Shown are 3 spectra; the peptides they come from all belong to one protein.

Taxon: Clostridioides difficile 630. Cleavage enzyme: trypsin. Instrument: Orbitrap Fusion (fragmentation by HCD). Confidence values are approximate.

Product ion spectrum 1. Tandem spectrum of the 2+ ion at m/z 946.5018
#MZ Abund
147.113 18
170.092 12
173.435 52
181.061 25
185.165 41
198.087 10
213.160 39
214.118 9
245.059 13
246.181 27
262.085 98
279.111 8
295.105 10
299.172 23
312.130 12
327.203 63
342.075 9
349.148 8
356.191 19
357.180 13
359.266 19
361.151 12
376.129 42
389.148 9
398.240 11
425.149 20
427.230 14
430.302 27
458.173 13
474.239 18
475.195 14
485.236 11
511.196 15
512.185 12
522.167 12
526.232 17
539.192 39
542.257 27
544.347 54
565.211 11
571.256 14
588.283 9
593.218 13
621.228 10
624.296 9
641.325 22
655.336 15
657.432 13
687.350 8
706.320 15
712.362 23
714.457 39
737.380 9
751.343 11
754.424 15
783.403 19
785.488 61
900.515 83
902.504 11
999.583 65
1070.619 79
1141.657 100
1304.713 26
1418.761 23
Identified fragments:
* 147.113 = y1
* 185.165 = a2
* 213.160 = b2
* 214.118 = int. VN
* 246.181 = y2
* 262.085 = int. NM(+15.99)
* 299.172 = int. INA
* 327.203 = b3
* 349.148 = int. NYA
* 356.191 = int. AGIN
* 359.266 = y3
* 361.151 = int. VNM(+15.99)
* 376.129 = int. NM(+15.99)N
* 398.240 = int. NALV
* 425.149 = int. M(+15.99)NY
* 430.302 = y4
* 474.239 = b4
* 475.195 = int. VNM(+15.99)N
* 539.192 = int. NM(+15.99)NY
* 544.347 = y5
* 571.256 = b5-NH3
* 588.283 = b5
* 657.432 = y6
* 687.350 = b6-CH4SO
* 714.457 = y7
* 751.343 = b6
* 783.403 = y15^2
* 785.488 = y8
* 900.515 = y9
* 999.583 = y10
* 1070.619 = y11
* 1141.657 = y12
* 1304.713 = y13
* 1418.761 = y14
Candidates, best first:
- IVNM(+15.99)NYAAVDAGINALVK (confident)

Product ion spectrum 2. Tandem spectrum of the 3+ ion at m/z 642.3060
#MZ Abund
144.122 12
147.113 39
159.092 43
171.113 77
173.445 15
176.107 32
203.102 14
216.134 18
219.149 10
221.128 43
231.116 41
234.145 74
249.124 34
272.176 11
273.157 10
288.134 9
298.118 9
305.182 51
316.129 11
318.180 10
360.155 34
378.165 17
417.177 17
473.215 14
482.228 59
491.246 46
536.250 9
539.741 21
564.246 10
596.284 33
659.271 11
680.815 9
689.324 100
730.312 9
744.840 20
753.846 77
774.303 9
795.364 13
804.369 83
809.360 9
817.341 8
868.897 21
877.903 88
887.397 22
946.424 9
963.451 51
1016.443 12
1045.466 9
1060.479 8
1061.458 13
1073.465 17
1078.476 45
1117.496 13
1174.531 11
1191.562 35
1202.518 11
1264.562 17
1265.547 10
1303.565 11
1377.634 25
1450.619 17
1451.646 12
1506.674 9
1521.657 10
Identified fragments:
* 147.113 = y1
* 159.092 = Imm-W
* 171.113 = b2
* 216.134 = y2-H2O
* 221.128 = int. FT-CO
* 234.145 = y2
* 249.124 = int. FT
* 288.134 = int. EW-CO
* 298.118 = int. EW-H2O
* 305.182 = y3
* 316.129 = int. EW
* 318.180 = b3
* 360.155 = int. FTE-H2O
* 378.165 = int. FTE
* 417.177 = int. TEW
* 482.228 = y9^2
* 491.246 = y5
* 539.741 = y10^2
* 564.246 = int. FTEW
* 596.284 = y11^2
* 680.815 = y12-NH3^2
* 689.324 = y12^2
* 744.840 = y13-H2O^2
* 753.846 = y13^2
* 795.364 = y14-H2O^2
* 804.369 = y14^2
* 868.897 = y15-H2O^2
* 877.903 = y15^2
* 946.424 = y9-NH3
* 963.451 = y9
* 1061.458 = y10-NH3
* 1078.476 = y10
* 1174.531 = y11-NH3
* 1191.562 = y11
* 1377.634 = y12
* 1506.674 = y13
Candidates, best first:
- AVFTEWLDSRNDGEASK (confident)

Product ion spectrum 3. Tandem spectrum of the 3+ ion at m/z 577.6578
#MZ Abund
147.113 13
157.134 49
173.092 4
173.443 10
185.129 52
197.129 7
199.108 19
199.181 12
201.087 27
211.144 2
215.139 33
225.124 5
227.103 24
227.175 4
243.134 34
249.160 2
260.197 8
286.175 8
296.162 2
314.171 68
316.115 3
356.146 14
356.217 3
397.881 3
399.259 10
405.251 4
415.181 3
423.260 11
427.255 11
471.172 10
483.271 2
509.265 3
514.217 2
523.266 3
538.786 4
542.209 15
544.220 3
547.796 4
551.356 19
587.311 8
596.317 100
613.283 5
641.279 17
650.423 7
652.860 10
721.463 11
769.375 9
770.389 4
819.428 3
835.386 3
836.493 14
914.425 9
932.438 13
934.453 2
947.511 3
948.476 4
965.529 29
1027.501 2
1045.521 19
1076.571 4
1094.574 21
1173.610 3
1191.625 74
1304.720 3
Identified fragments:
* 147.113 = y1
* 157.134 = a2
* 173.092 = int. AE-CO
* 185.129 = b2
* 199.108 = int. PE-CO
* 199.181 = int. II-CO
* 201.087 = int. AE
* 211.144 = int. IP
* 215.139 = int. EI-CO
* 225.124 = int. EI-H2O
* 227.103 = int. PE
* 227.175 = int. II
* 243.134 = int. EI
* 260.197 = y2
* 286.175 = a3
* 296.162 = b3-H2O
* 314.171 = b3
* 316.115 = int. EDA
* 356.146 = int. PEE
* 356.217 = int. EII
* 399.259 = a4
* 405.251 = y3-H2O
* 415.181 = int. EDAV
* 423.260 = y3
* 427.255 = b4
* 471.172 = int. PEED
* 483.271 = y8^2
* 538.786 = y9-H2O^2
* 542.209 = int. PEEDA
* 547.796 = y9^2
* 551.356 = y4
* 587.311 = y10-H2O^2
* 596.317 = y10^2
* 641.279 = int. PEEDAV
* 650.423 = y5
* 652.860 = y11^2
* 721.463 = y6
* 836.493 = y7
* 947.511 = y8-H2O
* 965.529 = y8
* 1076.571 = y9-H2O
* 1094.574 = y9
* 1173.610 = y10-H2O
* 1191.625 = y10
* 1304.720 = y11
Candidates, best first:
- LAEIIPEEDAVKYLK (confident)

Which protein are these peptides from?
Pyruvate:ferredoxin oxidoreductase (pfo, Q183B6).

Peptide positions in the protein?
LAEIIPEEDAVKYLK (568-582), IVNMNYAAVDAGINALVK (596-613), AVFTEWLDSRNDGEASK (911-927).

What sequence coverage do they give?
Sequence coverage is 4% (50 of 1179 residues).